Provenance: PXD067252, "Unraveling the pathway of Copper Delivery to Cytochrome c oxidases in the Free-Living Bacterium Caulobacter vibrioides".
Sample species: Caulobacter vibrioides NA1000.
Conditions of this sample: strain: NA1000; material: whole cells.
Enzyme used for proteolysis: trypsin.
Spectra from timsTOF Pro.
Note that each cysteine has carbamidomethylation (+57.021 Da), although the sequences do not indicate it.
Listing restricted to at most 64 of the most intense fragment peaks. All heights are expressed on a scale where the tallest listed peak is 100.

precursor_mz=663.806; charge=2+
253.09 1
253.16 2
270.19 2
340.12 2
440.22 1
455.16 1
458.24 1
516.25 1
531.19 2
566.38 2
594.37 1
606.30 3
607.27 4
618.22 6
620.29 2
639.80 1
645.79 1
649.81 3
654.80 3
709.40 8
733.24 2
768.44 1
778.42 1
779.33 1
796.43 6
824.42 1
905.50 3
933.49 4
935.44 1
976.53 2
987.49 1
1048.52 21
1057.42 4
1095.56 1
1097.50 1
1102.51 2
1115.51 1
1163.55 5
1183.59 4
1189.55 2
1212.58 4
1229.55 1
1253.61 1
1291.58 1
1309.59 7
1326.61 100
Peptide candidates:
* YDDPPRGSYTR [probable, 90%]
Modifications: none
Monoisotopic mass: 1325.6000 Da
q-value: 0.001
Source protein: Beta/gamma crystallin family protein (CCNA_01076, A0A0H3C6F3)
Protein positions: 35-45
Fragment annotation: y_8-H2O++ (458.24); y_9-NH3++ (516.25); p-H2O++ (654.80); y_8+ (933.49); y_9+ (1048.52); y_10+ (1163.55); p+ (1326.61)